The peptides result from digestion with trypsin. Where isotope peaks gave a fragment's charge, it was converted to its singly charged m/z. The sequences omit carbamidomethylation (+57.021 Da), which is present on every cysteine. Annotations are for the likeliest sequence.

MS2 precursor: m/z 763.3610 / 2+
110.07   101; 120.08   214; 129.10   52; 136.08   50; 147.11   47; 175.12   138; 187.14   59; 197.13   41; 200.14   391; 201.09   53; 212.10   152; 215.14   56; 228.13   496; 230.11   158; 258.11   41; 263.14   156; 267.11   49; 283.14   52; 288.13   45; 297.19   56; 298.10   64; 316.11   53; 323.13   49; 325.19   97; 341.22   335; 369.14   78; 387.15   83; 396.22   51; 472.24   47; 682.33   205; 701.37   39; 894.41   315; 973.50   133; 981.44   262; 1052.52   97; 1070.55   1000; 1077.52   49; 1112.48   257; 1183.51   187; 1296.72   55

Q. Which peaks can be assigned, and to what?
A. 175.12: y1 +R; 682.33: y5; 894.41: y7 +PD; 981.44: y8 +S; 1112.48: y9 +M; 230.11: b3 +GAT; 212.10: b3-H2O; 325.19: b4-H2O; 396.22: b5-H2O; 387.15: int(SPDS); 120.08: imm. F

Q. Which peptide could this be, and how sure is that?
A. GATLAMSPDSCLFR
Probability correct: 99%
Close rivals: none close

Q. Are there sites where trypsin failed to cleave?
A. None were missed.

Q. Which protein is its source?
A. RNA helicase (LOC118277016, A0A9R0F1P7, Spodoptera frugiperda), residues 667 to 680 (not unique: other genes encoding it, 1).

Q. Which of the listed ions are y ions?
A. y1, y5, y7, y8 and y9.

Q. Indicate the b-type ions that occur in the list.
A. b3.